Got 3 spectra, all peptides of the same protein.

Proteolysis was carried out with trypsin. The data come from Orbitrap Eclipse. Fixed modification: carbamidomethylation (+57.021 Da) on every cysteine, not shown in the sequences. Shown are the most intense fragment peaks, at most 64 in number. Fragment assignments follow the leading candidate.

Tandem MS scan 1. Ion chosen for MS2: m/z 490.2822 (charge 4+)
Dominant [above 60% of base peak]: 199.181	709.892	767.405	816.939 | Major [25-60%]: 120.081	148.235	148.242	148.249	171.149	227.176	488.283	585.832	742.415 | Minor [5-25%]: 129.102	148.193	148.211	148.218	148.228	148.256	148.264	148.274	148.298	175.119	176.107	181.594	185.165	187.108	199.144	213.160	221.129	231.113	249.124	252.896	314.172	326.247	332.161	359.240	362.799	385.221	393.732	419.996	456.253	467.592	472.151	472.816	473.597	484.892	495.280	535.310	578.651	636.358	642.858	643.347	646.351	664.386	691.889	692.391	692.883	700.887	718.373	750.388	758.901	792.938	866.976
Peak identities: 120.081 = imm(F), 171.149 = VV-CO internal, 175.119 = y1, 185.165 = LV-CO internal, 199.144 = VV internal, 199.181 = a2, 213.160 = LV internal, 221.129 = FT-CO internal, 227.176 = b2, 231.113 = FT-H2O internal, 249.124 = FT internal, 314.172 = VVD internal, 326.247 = b3, 359.240 = y3, 473.597 = y12+++, 488.283 = y4, 700.887 = y12-H2O++, 709.892 = y12++, 718.373 = y6, 767.405 = y13++, 816.939 = y14++
Proposed sequence: LLVVDPKARFTTEEALR
Confidence in the match: 0.99
Also possible: none found

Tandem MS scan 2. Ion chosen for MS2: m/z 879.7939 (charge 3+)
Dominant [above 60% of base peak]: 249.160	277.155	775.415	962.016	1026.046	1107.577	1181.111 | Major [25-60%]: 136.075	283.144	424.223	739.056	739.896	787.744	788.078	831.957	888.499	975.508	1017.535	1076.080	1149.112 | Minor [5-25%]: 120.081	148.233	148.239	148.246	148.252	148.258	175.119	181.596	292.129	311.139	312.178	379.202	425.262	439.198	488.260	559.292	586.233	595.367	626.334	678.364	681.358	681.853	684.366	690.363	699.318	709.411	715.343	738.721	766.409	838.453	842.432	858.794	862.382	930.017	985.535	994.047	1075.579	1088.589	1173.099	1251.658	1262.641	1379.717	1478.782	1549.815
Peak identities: 120.081 = imm(F), 136.075 = imm(Y), 175.119 = y1, 249.160 = a2, 277.155 = b2, 283.144 = YF-CO internal, 292.129 = YQ internal, 311.139 = YF internal, 312.178 = y2, 424.223 = b3, 425.262 = y3, 439.198 = FYQ internal, 488.260 = y8++, 586.233 = FYQM(ox) internal, 595.367 = y5, 626.334 = y10++, 681.358 = y11-H2O++, 681.853 = y11-NH3++, 690.363 = y11++, 709.411 = y6, 715.343 = b5, 738.721 = y18+++, 739.056 = y18+++ iso1, 739.896 = y12++, 766.409 = y13-H2O++, 775.415 = y13++, 787.744 = y19+++, 788.078 = y19+++ iso1, 831.957 = y14++, 838.453 = y7, 862.382 = b6, 888.499 = y15++, 930.017 = y16-CH4SO++, 962.016 = y16++, 975.508 = y8, 994.047 = y17-CH4SO++, 1017.535 = y17-NH3++, 1026.046 = y17++, 1075.579 = y18-CH4SO++, 1076.080 = y18-CH4SO++ iso1, 1088.589 = y9, 1107.577 = y18++, 1149.112 = y19-CH4SO++, 1181.111 = y19++, 1251.658 = y10, 1262.641 = y20++, 1379.717 = y11, 1478.782 = y12, 1549.815 = y13
Proposed sequence: LYFYQM(ox)LLAVQYLHENGIIHR
Confidence in the match: 0.99
Also possible: none found

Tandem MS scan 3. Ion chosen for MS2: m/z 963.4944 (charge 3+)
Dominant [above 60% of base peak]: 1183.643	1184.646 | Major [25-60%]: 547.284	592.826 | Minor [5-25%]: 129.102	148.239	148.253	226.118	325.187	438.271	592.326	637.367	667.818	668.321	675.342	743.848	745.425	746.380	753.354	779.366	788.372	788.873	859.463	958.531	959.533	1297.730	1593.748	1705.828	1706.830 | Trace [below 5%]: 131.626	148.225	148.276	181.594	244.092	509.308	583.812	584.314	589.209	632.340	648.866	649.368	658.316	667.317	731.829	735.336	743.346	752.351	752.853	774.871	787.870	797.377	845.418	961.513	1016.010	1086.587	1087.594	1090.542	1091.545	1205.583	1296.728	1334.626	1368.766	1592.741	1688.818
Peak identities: 226.118 = PQ internal, 244.092 = QD internal, 325.187 = PQV internal, 438.271 = LPQV internal, 509.308 = PQVLA internal, 547.284 = y5, 583.812 = y11-NH3++, 584.314 = y11-NH3++ iso1, 592.326 = y11++, 592.826 = y11++ iso1, 632.340 = b5, 637.367 = PQVLAQ internal, 648.866 = y12++, 649.368 = y12++ iso1, 658.316 = y6-NH3, 667.317 = b11++, 667.818 = b11++ iso1, 668.321 = b11++ iso2, 675.342 = y6, 745.425 = b6, 746.380 = y7, 752.351 = b13-H2O++, 752.853 = b13-H2O++ iso1, 753.354 = b13-H2O++ iso2, 787.870 = b14-H2O++, 859.463 = y8, 958.531 = y9, 1086.587 = y10, 1090.542 = b9, 1183.643 = y11, 1296.728 = y12, 1592.741 = b14, 1705.828 = b15
Proposed sequence: KFQDLLSEENESTALPQVLAQPSTSR
Confidence in the match: 0.99
Also possible: none found

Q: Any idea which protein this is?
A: Serine/threonine-protein kinase Chk2 (CHEK2, O96017).

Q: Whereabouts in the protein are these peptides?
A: LYFYQMLLAVQYLHENGIIHR (326-346), LLVVDPKARFTTEEALR (466-482), KFQDLLSEENESTALPQVLAQPSTSR (494-519).

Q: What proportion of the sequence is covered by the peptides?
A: 64 of 543 residues (12%).